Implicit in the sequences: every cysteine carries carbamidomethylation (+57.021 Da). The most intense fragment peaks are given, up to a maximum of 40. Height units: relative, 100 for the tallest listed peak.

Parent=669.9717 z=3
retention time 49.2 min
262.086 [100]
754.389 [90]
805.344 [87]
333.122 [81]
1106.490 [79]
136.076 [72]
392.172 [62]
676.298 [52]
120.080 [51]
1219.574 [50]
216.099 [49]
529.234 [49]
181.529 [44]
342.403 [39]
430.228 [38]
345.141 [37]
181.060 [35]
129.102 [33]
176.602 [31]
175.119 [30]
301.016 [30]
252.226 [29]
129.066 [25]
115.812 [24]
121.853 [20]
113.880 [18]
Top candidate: M[Oxidation]NALTNELSNVEFHCGR (90%)
Modifications: oxidation on M1 | Chemical formula: C82H130N26O29S2 | Matched intensity: 48% | Bond coverage: 7 of 16 | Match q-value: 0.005 | Protein match: tRNA (uracil-5-)-methyltransferase homolog A (Trmt2a, Q8BNV1) | Observed mass: 2006.893 Da | Stretches of unproven order: M1-N2, L4-V11, C15-G16
Assignments: y1 = 175.12; y3 = 392.17; y4 = 529.23; y5 = 676.30; y6 = 805.34; b2 = 262.09; b3 = 333.12; internal TN = 216.10; internal TNE = 345.14; imm F = 120.08

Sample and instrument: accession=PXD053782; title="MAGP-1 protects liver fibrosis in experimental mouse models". Taxon: Mus musculus. Conditions of this sample: material: liver extracellular matrix scaffold; genotype: wild type (Mfap2+/+ littermate); treatment: carbon tetrachloride (CCl4) injection; time: 8 weeks of CCl4; extract: decellularized insoluble matrix, in-solution digest. Proteins were digested with trypsin. Instrument used: LTQ Orbitrap Elite. Fragmentation used: HCD.